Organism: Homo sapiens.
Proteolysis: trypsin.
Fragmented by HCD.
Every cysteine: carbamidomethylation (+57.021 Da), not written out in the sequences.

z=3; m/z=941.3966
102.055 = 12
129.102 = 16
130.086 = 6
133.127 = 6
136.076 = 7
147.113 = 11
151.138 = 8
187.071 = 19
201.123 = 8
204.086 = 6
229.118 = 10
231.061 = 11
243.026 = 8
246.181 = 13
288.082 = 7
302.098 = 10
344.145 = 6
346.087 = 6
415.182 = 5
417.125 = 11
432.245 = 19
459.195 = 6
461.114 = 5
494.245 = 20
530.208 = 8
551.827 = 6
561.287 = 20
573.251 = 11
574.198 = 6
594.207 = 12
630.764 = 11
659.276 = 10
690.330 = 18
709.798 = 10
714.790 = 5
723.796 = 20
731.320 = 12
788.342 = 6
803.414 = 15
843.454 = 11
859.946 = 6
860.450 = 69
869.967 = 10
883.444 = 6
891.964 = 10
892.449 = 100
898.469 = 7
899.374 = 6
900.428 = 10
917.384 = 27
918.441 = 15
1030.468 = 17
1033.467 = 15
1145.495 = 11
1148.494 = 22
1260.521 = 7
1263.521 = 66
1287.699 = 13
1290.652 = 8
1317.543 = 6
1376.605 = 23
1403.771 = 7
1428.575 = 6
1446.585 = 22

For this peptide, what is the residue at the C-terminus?
Lysine, i.e. K.

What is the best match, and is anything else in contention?
KKEDDDGEIDDGEIDDDDLEEGEVK, very strong

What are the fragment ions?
[(1263.52, "y11+"), (917.38, "b8+"), (1376.61, "y12+"), (1148.49, "y10+"), (1446.59, "b13+"), (561.29, "y5+"), (723.80, "b13++"), (432.25, "y4+"), (187.07, "internal GE"), (690.33, "y6+"), (1030.47, "b9+"), (129.10, "b2++"), (803.41, "y7+"), (1033.47, "y9+"), (918.44, "y8+"), (246.18, "y2+"), (731.32, "b6+"), (102.06, "immonium E"), (417.13, "internal DDGE"), (147.11, "y1+"), (630.76, "b11++"), (1145.50, "b10+"), (573.25, "b10++"), (231.06, "internal DD"), (900.43, "y8-H2O+"), (302.10, "internal DGE"), (659.28, "b12++"), (229.12, "internal ID"), (201.12, "internal ID-CO"), (1260.52, "b11+"), (288.08, "internal DDG"), (899.37, "b8-H2O+"), (130.09, "y1-NH3+"), (344.15, "internal IDD"), (1428.58, "b13-H2O+"), (788.34, "b7+"), (346.09, "internal DDD"), (1317.54, "b12+"), (459.20, "b8++"), (461.11, "internal DDDD"), (415.18, "internal DGEI"), (714.79, "b13-H2O++")]

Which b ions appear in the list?
b2, b6, b7, b8, b9, b10, b11, b12 and b13.

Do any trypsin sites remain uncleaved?
2 missed: after K1 and K2.